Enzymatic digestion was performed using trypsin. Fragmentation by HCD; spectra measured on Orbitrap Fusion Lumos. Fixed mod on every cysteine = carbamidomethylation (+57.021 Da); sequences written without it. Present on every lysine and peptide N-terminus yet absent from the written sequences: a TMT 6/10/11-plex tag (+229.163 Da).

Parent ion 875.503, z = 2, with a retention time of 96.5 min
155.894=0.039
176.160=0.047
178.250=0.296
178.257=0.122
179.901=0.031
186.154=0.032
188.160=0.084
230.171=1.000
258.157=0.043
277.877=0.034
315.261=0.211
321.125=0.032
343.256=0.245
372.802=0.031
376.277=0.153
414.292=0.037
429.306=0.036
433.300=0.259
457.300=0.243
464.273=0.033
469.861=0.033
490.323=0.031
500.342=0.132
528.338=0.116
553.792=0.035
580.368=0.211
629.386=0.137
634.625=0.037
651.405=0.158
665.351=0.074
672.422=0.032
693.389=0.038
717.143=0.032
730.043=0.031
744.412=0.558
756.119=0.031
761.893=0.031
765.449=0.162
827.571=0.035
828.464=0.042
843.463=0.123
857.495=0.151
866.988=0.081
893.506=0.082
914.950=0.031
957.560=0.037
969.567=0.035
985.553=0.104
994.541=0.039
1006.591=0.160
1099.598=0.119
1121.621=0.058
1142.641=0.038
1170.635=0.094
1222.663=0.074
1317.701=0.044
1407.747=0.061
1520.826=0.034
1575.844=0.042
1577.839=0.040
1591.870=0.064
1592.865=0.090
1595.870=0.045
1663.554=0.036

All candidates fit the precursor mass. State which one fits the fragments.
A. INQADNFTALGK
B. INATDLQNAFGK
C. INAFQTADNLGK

B
b and y ion matches: 6 for A, 20 for B and 8 for C.

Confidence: 0.99
Peaks accounted for: y(1) = 376.28, y(2) = 433.30, y(3) = 580.37, y(4) = 651.41, y(5) = 765.45, y(6) = 893.51, y(7) = 1006.59, y(8) = 1121.62, y(9) = 1222.66, y(11) = 1407.75, b(1) = 343.26, b(2) = 457.30, b(3) = 528.34, b(4) = 629.39, b(5) = 744.41, b(6) = 857.50, b(7) = 985.55, b(8) = 1099.60, b(9) = 1170.64, b(10) = 1317.70, a(1) = 315.26, a(2) = 429.31, a(3) = 500.34, a(7) = 957.56, a(9) = 1142.64, prec-17^2 = 866.99, cleaved tag = 230.17